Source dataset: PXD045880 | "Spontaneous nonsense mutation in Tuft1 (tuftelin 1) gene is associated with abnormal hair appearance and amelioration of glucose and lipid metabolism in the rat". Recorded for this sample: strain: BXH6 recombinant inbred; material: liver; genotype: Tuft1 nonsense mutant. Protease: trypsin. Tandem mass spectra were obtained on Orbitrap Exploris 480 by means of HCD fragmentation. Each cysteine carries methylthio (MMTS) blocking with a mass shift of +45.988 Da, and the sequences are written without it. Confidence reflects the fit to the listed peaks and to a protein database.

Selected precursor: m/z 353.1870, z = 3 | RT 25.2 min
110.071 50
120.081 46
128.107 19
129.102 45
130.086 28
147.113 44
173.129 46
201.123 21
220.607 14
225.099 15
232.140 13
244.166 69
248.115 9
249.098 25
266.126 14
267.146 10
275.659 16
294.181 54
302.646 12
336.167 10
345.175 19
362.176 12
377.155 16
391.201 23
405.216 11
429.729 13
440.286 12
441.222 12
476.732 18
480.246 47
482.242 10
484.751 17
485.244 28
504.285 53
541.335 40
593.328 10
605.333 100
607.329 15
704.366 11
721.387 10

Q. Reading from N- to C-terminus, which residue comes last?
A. K, lysine.

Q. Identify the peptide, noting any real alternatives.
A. AQHQLGEFK
Probability correct: 0.99
Close rivals: none close

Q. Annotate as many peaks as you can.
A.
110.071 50 imm(H)
120.081 46 imm(F)
128.107 19 ?
129.102 45 y1-H2O
130.086 28 y1-NH3
147.113 44 y1
173.129 46 ?
201.123 21 ?
220.607 14 ?
225.099 15 ?
232.140 13 ?
244.166 69 ?
248.115 9 ?
249.098 25 ?
266.126 14 ?
267.146 10 ?
275.659 16 ?
294.181 54 y2
302.646 12 ?
336.167 10 ?
345.175 19 ?
362.176 12 ?
377.155 16 ?
391.201 23 ?
405.216 11 y3-H2O
429.729 13 y7++
440.286 12 ?
441.222 12 ?
476.732 18 ?
480.246 47 y4
482.242 10 ?
484.751 17 y8-H2O++
485.244 28 y8-NH3++
504.285 53 ?
541.335 40 ?
593.328 10 y5
605.333 100 ?
607.329 15 ?
704.366 11 y6-NH3
721.387 10 y6

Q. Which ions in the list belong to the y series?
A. y1, y2, y4, y5, y6 and y7.

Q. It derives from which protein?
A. Nuclear pore complex protein Nup93 (Nup93, Q66HC5), residues 341 to 349.

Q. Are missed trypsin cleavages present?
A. No, none.

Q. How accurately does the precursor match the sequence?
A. Taking 353.1857 as the calculated m/z, the error equals +3.7 ppm.